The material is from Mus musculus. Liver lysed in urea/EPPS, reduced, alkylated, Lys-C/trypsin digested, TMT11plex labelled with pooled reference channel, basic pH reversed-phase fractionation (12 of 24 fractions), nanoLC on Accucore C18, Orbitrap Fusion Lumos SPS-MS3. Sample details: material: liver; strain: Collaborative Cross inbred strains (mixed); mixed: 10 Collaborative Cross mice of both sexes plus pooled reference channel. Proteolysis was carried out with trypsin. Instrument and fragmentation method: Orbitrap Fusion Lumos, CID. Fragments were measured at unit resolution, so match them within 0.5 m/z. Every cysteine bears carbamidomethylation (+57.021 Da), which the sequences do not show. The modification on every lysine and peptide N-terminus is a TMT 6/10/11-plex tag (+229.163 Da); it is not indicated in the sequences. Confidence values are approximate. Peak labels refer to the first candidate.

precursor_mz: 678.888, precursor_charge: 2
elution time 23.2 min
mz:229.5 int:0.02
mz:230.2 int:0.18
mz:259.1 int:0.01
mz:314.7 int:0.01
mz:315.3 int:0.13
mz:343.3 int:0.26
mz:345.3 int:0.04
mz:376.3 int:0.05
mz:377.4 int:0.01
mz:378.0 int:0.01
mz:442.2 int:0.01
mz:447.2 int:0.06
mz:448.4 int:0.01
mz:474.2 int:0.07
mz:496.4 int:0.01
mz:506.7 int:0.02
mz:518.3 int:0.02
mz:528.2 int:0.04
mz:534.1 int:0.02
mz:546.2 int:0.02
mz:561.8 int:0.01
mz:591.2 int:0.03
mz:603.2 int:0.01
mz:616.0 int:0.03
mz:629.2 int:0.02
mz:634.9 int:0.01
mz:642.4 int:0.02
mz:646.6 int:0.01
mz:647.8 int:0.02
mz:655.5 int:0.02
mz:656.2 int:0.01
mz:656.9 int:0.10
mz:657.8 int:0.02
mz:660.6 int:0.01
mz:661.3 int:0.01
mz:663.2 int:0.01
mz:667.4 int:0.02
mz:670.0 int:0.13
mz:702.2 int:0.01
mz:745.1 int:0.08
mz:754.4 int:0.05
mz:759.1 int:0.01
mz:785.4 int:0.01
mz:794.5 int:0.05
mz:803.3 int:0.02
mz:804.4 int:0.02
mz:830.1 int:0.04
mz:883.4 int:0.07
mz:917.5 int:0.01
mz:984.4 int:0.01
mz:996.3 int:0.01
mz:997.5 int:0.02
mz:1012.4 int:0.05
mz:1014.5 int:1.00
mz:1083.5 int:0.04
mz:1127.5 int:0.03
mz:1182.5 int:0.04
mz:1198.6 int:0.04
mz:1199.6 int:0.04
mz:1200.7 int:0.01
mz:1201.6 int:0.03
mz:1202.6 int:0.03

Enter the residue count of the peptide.
The peptide is 10 residues long.

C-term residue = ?
Residue: arginine (R).

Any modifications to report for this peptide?
No modifications to list.

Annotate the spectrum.
ion	m/z
y3 +AVR	345.3
y4 +E	474.2
y7 +TVE	803.3
y9 +PN	1014.5
b1 +I	343.3
b4 +PNT	655.5
b5 +V	754.4
b6 +E	883.4
b7 +E	1012.4
b8 +A	1083.5
b9 +V	1182.5
y9-NH3	997.5
a1	315.3
prec-H2O++	670.0

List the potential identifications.
IPNTVEEAVR (very strong, 99%)